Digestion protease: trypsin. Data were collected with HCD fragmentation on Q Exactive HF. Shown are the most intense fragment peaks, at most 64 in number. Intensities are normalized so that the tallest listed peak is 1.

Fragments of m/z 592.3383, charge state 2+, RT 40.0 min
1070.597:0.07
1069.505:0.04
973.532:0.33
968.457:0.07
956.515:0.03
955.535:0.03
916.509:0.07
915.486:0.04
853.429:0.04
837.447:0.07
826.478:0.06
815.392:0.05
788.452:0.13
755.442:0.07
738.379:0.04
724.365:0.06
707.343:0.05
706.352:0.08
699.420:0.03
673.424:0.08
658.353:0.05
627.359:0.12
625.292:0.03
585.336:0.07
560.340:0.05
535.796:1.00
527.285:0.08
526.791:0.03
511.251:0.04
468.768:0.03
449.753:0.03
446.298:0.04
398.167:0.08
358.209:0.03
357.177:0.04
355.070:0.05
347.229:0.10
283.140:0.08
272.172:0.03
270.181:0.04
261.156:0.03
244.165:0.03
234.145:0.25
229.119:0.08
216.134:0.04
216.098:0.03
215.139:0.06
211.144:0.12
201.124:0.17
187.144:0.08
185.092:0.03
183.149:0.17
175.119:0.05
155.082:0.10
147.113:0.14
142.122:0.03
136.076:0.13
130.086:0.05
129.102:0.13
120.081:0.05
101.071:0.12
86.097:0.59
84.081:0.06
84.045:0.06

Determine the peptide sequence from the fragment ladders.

The precursor's neutral mass is 1182.662 Da, given m/z 592.3383 and charge 2+.

y series read C-terminus first; origin at water plus a proton (19.018):
y1 147.113: +128.095 = K
y2 234.145: +87.032 = S
y3 347.229: +113.084 = L/I
y4 446.298: +99.069 = V
y5 560.340: +114.042 = N
y6 673.424: +113.084 = L/I
y7 788.452: +115.028 = D
y8 916.509: +128.057 = Q
y9 973.532: +57.023 = G
Gap between the last y ion and the whole peptide (MH+): 210.14 = maybe L/I + P; order not shown

We read the b series from the N-terminus, starting from a proton (1.007):
b2 211.144: +210.137 = maybe L/I + P; order not shown
b? 511.251: +300.107 = maybe H + Y, or N + W; order not shown
b? 738.379: +227.128 = maybe A + R, or L/I + N, or Q + V; order not shown
b? 837.447: +99.068 = V
From the final b ion to the full peptide (MH+, water subtracted): 328.21 = a stretch that the mass alone does not identify

These singly charged ions give only part of the sequence: <210.137>GQDLNVLSK. Any L could be I.

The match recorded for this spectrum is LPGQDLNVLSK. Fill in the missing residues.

210.137: LP, 210.137 by calculation
The whole peptide comes to 1182.661 Da, against 1182.662 measured.

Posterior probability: 0.99
Peaks accounted for: 535.80: y10^2+, 86.10: immonium L/I, 973.53: y9, 234.15: y2, 201.12: internal LS, 183.15: a2, 147.11: y1, 788.45: y7, 129.10: y1-H2O, 211.14: b2, 101.07: immonium Q, 347.23: y3, 155.08: internal PG, 283.14: internal PGQ, 229.12: internal DL, 398.17: internal PGQD, 673.42: y6, 527.29: y10-NH3^2+, 916.51: y8, 837.45: b8, 84.08: immonium K-NH3, 84.05: immonium Q-NH3, 130.09: y1-NH3, 560.34: y5, 738.38: b7, 357.18: internal QDL, 216.13: y2-H2O, 511.25: b5, 446.30: y4, 449.75: y8-H2O^2+, 526.79: y10-H2O^2+, 625.29: internal PGQDLN